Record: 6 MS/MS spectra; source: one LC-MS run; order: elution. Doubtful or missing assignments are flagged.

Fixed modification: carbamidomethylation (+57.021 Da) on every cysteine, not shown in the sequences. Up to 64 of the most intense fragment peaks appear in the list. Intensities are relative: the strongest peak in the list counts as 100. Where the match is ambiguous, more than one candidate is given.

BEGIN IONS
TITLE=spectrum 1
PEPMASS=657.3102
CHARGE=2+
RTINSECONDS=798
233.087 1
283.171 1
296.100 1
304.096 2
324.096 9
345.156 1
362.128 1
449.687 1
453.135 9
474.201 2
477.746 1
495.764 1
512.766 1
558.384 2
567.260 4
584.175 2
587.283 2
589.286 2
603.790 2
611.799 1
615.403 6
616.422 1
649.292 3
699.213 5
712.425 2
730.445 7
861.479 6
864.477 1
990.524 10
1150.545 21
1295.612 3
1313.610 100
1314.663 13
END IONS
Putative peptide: YCELRDSDKK
Probability correct: 0.40
Peak identities: 861.479 -> y7+; 990.524 -> y8+; 495.764 -> y8++; 1150.545 -> y9+; 324.096 -> b2+; 453.135 -> b3+; 567.260 -> y9-NH3++; 1313.610 -> prec+

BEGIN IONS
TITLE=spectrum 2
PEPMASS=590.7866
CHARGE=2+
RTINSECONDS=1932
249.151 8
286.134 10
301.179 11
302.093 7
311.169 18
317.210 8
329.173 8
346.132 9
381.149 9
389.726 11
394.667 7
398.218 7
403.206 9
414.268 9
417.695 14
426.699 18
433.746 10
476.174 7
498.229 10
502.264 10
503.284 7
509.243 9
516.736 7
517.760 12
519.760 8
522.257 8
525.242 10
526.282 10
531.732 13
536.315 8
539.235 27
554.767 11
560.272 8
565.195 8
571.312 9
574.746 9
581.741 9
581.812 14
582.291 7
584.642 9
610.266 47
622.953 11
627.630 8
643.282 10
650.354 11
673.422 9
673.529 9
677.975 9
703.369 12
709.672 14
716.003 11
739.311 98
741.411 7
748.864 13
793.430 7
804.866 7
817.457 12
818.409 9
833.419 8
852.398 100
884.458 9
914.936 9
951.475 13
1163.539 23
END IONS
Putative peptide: AASVLEACGFR
Probability correct: 0.95
Elemental formula: C50H81N15O16S
Explained intensity: 41%
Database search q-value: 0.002
Residues the ladder does not order: C8-R11
Peak identities: 539.235 -> y4+; 610.266 -> y5+; 739.311 -> y6+; 852.398 -> y7+; 426.699 -> y7++; 951.475 -> y8+; 519.760 -> y9++; 571.312 -> b6+; 417.695 -> y7-H2O++; 311.169 -> b4-H2O+

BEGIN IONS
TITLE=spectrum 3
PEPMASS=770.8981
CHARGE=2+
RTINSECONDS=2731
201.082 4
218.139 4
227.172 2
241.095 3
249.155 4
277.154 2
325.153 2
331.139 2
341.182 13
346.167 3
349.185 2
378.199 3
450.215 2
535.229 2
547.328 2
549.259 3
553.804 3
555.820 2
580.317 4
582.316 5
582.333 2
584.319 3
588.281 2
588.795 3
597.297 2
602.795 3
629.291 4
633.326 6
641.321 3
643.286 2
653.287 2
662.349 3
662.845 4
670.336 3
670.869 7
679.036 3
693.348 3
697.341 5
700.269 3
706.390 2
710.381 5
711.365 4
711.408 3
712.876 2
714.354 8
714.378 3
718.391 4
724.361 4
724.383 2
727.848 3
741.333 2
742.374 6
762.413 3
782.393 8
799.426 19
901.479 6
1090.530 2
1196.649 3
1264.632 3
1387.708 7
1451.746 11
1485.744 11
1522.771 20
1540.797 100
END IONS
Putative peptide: no confident match

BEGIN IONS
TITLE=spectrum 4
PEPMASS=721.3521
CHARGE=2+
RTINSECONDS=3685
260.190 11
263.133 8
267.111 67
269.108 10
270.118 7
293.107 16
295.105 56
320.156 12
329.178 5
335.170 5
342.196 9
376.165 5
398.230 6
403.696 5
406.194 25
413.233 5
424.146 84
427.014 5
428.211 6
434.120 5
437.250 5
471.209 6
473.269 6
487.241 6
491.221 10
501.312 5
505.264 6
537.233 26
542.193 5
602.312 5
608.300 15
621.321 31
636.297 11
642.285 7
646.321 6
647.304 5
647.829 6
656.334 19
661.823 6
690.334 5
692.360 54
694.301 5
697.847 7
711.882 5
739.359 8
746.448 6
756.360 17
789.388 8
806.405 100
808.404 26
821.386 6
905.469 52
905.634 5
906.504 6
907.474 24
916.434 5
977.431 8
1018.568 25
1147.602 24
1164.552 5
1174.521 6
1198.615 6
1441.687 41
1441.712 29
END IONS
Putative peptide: unassigned

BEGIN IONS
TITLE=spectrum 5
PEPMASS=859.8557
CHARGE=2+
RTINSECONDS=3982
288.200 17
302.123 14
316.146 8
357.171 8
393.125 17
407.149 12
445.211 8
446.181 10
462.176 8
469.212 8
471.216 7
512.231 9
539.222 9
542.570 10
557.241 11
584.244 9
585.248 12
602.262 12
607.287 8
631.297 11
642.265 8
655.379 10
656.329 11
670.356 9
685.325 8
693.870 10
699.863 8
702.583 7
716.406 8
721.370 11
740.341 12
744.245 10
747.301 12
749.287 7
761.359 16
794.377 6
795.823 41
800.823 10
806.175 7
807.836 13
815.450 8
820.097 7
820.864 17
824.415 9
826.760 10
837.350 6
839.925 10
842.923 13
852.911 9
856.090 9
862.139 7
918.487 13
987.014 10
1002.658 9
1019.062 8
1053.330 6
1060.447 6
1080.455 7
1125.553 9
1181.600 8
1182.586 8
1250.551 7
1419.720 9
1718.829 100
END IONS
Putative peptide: not identified

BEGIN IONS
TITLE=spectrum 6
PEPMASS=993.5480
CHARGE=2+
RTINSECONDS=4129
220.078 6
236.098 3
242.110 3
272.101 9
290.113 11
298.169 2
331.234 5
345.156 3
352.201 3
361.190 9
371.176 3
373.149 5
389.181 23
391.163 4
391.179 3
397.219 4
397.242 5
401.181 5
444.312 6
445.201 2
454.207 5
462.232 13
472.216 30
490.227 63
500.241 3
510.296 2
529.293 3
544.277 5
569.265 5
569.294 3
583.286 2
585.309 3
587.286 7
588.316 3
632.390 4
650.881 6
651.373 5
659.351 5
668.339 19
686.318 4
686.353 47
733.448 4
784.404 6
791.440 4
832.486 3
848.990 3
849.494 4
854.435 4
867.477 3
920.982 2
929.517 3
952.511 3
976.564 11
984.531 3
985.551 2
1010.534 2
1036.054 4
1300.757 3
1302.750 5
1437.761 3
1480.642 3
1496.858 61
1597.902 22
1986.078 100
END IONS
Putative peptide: not identified

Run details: The protease used was trypsin.